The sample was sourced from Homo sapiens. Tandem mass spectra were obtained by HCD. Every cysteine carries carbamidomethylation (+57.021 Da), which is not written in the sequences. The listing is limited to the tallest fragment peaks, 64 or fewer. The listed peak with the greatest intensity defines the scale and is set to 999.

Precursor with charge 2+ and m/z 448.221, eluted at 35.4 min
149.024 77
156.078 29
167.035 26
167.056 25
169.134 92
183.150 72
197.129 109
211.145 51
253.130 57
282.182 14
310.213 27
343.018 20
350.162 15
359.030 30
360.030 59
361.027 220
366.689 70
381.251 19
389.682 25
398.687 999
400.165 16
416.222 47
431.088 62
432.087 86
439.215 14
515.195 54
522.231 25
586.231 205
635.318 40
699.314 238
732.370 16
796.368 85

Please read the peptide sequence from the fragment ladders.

A precursor at m/z 448.221 with charge 2+ means a neutral mass of 894.427 Da.

y series, read from the C-terminus, starting from water plus a proton (19.018):
y1 156.078: +137.060 = H
y2 253.130: +97.052 = P
y3 400.165: +147.035 = M(+15.99)
y4 515.195: +115.030 = D
y5 586.231: +71.036 = A
y6 699.314: +113.083 = L/I
y7 796.368: +97.054 = P
From the last y ion up to MH+: 99.07 = V

b series, read from the N-terminus, starting from a proton (1.007):
b2 197.129: +196.122 = perhaps P + V (order unknown)
b3 310.213: +113.084 = L/I
b4 381.251: +71.038 = A

For the matched peptide, VPLADM(ox)PH, the calculated mass is 894.427 Da. Telling L from I takes more than these masses.

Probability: 99%
Matched peaks:
mz,ion
398.687,y7++
699.314,y6+
586.231,y5+
197.129,b2+
169.134,a2+
796.368,y7+
183.150,internal PL-CO
366.689,y7-CH4SO++
253.130,y2+
515.195,y4+
211.145,internal PL
416.222,p-CH4SO++
635.318,y6-CH4SO+
156.078,y1+
310.213,b3+
389.682,y7-H2O++
522.231,y5-CH4SO+
381.251,b4+
732.370,y7-CH4SO+
400.165,y3+
350.162,y6++
282.182,internal PLA
439.215,p-H2O++